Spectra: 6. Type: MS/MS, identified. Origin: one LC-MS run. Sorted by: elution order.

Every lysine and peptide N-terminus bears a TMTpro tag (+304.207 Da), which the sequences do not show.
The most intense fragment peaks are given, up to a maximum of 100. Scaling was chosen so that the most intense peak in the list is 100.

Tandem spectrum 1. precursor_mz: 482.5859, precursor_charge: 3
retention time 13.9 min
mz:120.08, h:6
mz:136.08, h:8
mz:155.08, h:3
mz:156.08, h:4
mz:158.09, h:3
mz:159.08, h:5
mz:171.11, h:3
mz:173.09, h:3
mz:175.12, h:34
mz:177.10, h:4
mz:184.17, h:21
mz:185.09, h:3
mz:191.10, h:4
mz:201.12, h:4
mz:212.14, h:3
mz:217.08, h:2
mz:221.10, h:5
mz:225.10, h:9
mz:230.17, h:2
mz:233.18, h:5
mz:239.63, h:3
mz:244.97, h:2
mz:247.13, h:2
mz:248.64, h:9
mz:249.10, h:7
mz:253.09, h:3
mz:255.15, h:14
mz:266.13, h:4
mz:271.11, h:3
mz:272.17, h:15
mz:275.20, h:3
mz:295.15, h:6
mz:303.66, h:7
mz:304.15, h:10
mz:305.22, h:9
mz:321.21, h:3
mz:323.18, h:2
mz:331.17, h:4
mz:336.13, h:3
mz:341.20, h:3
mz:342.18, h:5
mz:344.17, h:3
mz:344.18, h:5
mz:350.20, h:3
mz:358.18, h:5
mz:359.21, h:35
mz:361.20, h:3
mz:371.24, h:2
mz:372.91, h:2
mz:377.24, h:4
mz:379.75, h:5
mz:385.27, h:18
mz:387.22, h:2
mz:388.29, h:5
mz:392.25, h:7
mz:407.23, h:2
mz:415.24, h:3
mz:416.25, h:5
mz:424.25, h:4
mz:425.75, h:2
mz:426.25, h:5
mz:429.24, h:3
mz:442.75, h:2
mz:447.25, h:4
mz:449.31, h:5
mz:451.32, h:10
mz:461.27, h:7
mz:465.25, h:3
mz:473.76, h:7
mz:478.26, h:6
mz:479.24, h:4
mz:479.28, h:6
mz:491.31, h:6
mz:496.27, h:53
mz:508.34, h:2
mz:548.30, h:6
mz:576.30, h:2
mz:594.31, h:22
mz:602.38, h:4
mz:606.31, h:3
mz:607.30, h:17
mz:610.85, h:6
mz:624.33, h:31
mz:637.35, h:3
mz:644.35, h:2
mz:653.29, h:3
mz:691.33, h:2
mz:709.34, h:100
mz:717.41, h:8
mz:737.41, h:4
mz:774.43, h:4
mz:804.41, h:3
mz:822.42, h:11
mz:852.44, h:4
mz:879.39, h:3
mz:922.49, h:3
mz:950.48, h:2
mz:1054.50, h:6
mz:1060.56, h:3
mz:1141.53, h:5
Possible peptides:
* SSDDIQHSPR: 99%
PTMs: only the fixed ones
Cleavages seen: 9 of 9
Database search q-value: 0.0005
Organism: Mus musculus
Precursor neutral mass: 1444.736 Da
Order not fixed by the main ion series: none
Assignments: 158.09 y1-NH3; 175.12 y1; 185.09 int(SP); 225.10 int(HS); 239.63 y4-H2O^2; 248.64 y4^2; 255.15 y2-NH3; 266.13 int(QH); 272.17 y2; 303.66 y5-H2O^2; 304.15 y5-NH3^2; 305.22 cleaved tag; 341.20 y3-H2O; 342.18 y3-NH3; 359.21 y3; 392.25 b1; 461.27 b2-H2O; 478.26 y4-H2O; 479.24 y4-NH3; 479.28 b2; 496.27 y4; 576.30 b3-H2O; 594.31 b3; 606.31 y5-H2O; 607.30 y5-NH3; 624.33 y5; 691.33 b4-H2O; 709.34 b4; 737.41 y6; 804.41 b5-H2O; 822.42 b5; 852.44 y7; 922.49 a6; 950.48 b6; 1054.50 y9

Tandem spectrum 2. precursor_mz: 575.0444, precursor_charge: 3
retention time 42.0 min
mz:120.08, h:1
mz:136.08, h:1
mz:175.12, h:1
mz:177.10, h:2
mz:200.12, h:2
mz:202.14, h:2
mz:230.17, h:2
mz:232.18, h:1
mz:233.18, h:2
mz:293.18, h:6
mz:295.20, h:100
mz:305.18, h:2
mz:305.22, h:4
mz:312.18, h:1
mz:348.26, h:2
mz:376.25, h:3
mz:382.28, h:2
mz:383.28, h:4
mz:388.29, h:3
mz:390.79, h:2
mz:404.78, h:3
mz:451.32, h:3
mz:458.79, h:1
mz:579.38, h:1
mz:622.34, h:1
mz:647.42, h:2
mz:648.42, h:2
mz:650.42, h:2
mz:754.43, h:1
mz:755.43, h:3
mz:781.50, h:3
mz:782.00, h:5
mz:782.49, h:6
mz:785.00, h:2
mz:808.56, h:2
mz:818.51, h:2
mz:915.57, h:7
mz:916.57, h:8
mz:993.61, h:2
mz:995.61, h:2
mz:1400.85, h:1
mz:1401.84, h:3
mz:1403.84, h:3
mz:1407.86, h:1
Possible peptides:
* AKPPAAQK: 90%
PTMs: only the fixed ones
Cleavages seen: 6 of 7
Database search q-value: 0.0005
Organism: Mus musculus
Precursor neutral mass: 1722.111 Da
Order not fixed by the main ion series: P4-A5
Assignments: 305.22 cleaved tag; 348.26 a1; 376.25 b1; 404.78 b2^2; 451.32 y1; 579.38 y2; 650.42 y3; 808.56 b2; 818.51 y5; 915.57 y6; 916.57 y6 13C

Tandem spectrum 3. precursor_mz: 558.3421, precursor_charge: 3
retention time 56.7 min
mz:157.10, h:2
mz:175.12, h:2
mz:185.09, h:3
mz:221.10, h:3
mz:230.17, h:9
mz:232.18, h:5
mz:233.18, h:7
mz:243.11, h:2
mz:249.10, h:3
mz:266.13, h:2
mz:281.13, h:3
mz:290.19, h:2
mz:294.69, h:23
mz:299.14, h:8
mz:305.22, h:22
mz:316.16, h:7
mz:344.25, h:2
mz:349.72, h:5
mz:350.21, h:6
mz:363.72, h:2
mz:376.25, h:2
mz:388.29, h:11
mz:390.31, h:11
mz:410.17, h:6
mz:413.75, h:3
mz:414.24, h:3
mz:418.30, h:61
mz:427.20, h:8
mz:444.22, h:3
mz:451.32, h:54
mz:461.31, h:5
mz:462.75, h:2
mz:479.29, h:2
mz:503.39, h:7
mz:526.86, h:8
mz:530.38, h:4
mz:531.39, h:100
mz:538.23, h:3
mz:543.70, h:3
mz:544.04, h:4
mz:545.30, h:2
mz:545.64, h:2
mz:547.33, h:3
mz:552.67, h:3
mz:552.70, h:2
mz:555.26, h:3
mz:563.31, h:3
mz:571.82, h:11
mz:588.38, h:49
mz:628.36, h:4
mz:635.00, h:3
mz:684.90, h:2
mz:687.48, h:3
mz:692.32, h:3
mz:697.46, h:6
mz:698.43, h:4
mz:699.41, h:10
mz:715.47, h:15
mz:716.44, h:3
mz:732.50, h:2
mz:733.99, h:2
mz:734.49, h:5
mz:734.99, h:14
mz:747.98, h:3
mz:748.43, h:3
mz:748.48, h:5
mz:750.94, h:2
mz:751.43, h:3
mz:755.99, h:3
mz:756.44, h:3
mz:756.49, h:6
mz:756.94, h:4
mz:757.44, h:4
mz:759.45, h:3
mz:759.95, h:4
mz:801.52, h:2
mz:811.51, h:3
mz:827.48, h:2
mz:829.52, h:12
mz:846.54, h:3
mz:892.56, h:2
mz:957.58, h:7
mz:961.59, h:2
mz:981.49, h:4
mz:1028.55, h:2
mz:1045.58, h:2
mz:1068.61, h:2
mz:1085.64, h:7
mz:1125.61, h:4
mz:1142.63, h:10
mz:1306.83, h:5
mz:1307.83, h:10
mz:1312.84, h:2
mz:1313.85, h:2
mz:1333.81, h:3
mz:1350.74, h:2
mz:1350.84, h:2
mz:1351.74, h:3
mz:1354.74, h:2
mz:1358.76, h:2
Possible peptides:
* LLPSNQQHK: 99%
PTMs: only the fixed ones
Cleavages seen: 8 of 8
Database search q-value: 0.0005
Organism: Mus musculus
Precursor neutral mass: 1672.004 Da
Order not fixed by the main ion series: none
Assignments: 157.10 int(PS-CO); 185.09 int(PS); 243.11 int(NQ); 266.13 int(QH); 281.13 int(PSN-H2O); 294.69 y2^2; 299.14 int(PSN); 305.22 cleaved tag; 350.21 y3-NH3^2; 390.31 a1; 414.24 y4-NH3^2; 418.30 b1; 427.20 int(PSNQ); 451.32 y1; 503.39 a2; 531.39 b2; 552.67 prec-NH3^3; 555.26 int(PSNQQ); 563.31 y7-NH3^2; 571.82 y7^2; 588.38 y2; 628.36 y8^2; 687.48 a4; 692.32 int(PSNQQH); 697.46 b4-H2O; 698.43 y3-H2O; 699.41 y3-NH3; 715.47 b4; 716.44 y3; 801.52 a5; 811.51 b5-H2O; 827.48 y4-NH3; 829.52 b5; 957.58 b6; 1028.55 y6-NH3; 1045.58 y6; 1068.61 b7-NH3; 1085.64 b7; 1125.61 y7-NH3; 1142.63 y7

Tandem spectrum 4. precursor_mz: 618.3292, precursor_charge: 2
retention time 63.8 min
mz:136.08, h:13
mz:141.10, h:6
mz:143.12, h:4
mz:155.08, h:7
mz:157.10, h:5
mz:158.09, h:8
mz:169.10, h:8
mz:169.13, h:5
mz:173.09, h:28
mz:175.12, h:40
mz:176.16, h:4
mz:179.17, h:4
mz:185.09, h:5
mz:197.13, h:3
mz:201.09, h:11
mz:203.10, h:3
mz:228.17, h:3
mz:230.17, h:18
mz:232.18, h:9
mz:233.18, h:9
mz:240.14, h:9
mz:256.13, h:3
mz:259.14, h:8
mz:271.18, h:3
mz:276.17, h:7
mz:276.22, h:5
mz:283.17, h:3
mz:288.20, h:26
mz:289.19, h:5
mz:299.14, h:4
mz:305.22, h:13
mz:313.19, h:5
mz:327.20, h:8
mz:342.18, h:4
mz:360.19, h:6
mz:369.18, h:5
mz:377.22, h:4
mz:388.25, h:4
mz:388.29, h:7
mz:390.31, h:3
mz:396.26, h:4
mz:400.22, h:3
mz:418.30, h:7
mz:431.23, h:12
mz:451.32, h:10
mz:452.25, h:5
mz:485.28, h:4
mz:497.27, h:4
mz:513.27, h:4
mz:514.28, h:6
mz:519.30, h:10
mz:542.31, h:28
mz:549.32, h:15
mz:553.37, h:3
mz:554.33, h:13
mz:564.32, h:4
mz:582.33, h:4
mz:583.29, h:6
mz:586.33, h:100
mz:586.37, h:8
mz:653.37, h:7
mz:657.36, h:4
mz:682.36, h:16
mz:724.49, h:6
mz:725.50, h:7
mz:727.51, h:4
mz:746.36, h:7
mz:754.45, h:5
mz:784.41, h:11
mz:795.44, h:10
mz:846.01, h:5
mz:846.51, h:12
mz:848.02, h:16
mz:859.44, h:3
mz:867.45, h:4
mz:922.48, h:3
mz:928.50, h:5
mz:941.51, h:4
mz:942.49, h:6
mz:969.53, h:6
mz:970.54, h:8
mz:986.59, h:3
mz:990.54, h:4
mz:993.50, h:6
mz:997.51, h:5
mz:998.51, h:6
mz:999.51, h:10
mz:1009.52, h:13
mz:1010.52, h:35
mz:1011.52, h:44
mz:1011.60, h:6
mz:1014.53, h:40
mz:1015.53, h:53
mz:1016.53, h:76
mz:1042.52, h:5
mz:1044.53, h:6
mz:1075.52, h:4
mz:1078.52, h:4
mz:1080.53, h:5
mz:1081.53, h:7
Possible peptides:
* M[Oxidation]MYLTTR: 90%
PTMs: oxidation on M1
Cleavages seen: 6 of 6
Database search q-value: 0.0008
Organism: Mus musculus
Precursor neutral mass: 1234.644 Da
Order not fixed by the main ion series: none
Assignments: 136.08 immonium Y; 158.09 y1-NH3; 175.12 y1; 259.14 y2-NH3; 276.17 y2; 305.22 cleaved tag; 360.19 y3-NH3; 377.22 y3; 452.25 b1; 519.30 b2-CH4SO; 583.29 b2; 586.33 prec-CH4SO^2; 653.37 y5; 682.36 b3-CH4SO; 746.36 b3; 784.41 y6; 795.44 b4-CH4SO; 859.44 b4

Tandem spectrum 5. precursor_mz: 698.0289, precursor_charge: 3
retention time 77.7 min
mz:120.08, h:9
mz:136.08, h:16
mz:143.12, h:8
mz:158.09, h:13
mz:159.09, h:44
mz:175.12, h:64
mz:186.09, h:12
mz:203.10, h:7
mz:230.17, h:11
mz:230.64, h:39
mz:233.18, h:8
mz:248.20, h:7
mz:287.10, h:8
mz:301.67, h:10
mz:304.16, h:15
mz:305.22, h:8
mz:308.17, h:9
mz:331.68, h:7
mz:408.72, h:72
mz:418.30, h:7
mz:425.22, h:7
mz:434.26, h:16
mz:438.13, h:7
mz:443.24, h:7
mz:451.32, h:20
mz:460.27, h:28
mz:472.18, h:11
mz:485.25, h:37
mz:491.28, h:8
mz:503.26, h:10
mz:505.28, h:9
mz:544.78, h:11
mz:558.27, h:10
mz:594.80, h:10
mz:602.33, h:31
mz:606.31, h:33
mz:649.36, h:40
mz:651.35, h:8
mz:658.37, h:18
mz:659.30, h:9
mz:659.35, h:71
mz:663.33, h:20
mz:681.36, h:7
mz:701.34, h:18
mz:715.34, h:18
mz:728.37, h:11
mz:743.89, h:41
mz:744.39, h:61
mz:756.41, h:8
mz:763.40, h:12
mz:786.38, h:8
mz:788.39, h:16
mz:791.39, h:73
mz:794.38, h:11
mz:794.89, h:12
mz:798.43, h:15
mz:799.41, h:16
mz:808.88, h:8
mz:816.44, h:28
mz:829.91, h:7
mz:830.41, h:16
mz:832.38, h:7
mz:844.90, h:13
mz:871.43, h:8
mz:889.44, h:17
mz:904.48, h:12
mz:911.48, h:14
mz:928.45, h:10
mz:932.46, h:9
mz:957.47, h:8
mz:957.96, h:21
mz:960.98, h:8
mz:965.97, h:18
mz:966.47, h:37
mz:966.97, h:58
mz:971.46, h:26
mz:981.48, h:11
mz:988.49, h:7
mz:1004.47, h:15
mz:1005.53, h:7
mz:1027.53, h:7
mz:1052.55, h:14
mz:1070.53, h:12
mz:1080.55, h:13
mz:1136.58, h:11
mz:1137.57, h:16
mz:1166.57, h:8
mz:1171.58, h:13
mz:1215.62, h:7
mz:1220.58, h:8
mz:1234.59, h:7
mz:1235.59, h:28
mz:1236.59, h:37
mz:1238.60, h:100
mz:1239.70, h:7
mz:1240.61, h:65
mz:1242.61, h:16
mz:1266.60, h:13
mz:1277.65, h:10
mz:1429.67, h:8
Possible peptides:
* EGDGQLTVGDAGLDRER: 99%
PTMs: only the fixed ones
Cleavages seen: 12 of 16
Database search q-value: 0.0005
Organism: Mus musculus
Precursor neutral mass: 2091.065 Da
Order not fixed by the main ion series: G9-D10, A11-D14
Assignments: 158.09 y1-NH3; 175.12 y1; 230.64 y3^2; 304.16 y2; 305.22 cleaved tag; 408.72 y7^2; 434.26 b1; 443.24 y3-NH3; 460.27 y3; 491.28 b2; 558.27 y4-NH3; 594.80 y11^2; 606.31 b3; 651.35 y12^2; 663.33 b4; 728.37 y6-NH3; 743.89 y14^2; 744.39 y14^2 13C; 763.40 a5; 791.39 b5; 798.43 y7-H2O; 799.41 y7-NH3; 816.44 y7; 829.91 y16^2; 904.48 b6; 971.46 y9-NH3; 988.49 y9; 1005.53 b7; 1070.53 y10-NH3; 1171.58 y11-NH3

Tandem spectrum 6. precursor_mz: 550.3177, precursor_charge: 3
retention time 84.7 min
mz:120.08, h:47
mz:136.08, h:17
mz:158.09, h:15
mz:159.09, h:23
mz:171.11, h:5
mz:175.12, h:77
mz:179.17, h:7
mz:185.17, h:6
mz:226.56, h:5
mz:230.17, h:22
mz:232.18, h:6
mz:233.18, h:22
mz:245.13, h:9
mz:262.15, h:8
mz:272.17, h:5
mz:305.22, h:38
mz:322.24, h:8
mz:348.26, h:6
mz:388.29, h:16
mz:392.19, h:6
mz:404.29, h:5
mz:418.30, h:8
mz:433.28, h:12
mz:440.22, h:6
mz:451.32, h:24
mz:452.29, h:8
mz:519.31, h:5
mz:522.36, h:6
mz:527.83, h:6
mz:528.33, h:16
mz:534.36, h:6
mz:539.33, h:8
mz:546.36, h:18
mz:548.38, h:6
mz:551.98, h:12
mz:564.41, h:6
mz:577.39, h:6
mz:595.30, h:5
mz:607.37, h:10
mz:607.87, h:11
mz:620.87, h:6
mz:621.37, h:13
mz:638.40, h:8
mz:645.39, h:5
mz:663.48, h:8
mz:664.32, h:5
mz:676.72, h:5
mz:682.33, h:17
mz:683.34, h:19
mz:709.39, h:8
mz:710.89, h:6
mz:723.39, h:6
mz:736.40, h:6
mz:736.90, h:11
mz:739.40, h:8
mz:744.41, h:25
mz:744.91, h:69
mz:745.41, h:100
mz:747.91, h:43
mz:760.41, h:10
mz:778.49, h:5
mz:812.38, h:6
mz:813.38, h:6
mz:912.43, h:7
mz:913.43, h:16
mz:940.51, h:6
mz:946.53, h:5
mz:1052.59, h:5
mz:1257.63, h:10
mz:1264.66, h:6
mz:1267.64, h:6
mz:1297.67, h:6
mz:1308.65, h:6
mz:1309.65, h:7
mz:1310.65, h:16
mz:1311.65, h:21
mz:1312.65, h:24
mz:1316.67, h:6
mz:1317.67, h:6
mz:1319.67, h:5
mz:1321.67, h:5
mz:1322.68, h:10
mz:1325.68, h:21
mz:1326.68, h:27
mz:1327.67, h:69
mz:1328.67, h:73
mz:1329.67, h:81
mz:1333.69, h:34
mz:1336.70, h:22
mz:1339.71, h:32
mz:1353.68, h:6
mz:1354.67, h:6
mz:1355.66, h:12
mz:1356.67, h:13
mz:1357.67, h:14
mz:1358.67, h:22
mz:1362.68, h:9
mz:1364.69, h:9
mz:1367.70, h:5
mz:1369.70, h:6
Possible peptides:
* KTESWFSR: 99%
PTMs: only the fixed ones
Cleavages seen: 6 of 7
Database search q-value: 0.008
Organism: Mus musculus
Precursor neutral mass: 1647.931 Da
Order not fixed by the main ion series: T2-E3
Assignments: 120.08 immonium F; 158.09 y1-NH3; 159.09 immonium W; 175.12 y1; 245.13 y2-NH3; 262.15 y2; 305.22 cleaved tag; 392.19 y3-NH3; 519.31 b4-NH3^2; 527.83 b4^2; 595.30 y4; 620.87 b5^2; 664.32 y5-H2O; 682.33 y5; 912.43 y7

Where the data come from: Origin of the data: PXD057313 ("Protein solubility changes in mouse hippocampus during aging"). organism=Mus musculus. Conditions of this sample: run type: fraction series; material: hippocampus; fraction: 15. Protease used: trypsin. Fragmentation was carried out by HCD, with Orbitrap Exploris 480 as the instrument.